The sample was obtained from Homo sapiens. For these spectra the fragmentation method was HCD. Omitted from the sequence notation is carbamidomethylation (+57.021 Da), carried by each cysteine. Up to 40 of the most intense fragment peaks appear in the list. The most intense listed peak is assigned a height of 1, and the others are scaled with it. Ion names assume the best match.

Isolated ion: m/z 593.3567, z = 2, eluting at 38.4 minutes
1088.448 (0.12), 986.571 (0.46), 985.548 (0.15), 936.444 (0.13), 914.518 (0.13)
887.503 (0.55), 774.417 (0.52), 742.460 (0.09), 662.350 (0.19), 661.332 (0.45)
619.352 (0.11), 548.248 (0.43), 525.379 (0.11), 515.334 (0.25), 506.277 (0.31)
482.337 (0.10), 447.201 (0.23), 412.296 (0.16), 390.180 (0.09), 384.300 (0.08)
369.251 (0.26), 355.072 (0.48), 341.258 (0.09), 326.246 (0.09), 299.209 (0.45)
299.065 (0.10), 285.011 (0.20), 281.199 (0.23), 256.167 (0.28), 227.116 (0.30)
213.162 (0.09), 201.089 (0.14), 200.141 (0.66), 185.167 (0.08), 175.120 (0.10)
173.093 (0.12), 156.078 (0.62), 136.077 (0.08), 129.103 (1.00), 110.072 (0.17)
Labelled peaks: 156.078 -> y1, 227.116 -> y2, 390.180 -> y3, 447.201 -> y4, 548.248 -> y5, 661.332 -> y6, 774.417 -> y7, 887.503 -> y8, 986.571 -> y9, 200.141 -> b2, 299.209 -> b3, 412.296 -> b4, 525.379 -> b5, 281.199 -> b3-H2O, 384.300 -> a4, 185.167 -> int. VI-CO, 213.162 -> int. VI, 326.246 -> int. VIL, 341.258 -> int. KVI, 110.072 -> immonium H, 136.077 -> immonium Y
Candidate sequences: {"AKVILLTGYAH": 0.99}
Modifications: none | Monoisotopic mass: 1184.6917 Da | Error: +6.0 ppm | Share of listed intensity explained: 58% | Bond coverage: 9 of 10 | Source protein: Uracil phosphoribosyltransferase homolog (UPRT, Q96BW1) | Taxon: Homo sapiens | Measured neutral mass: 1184.699 Da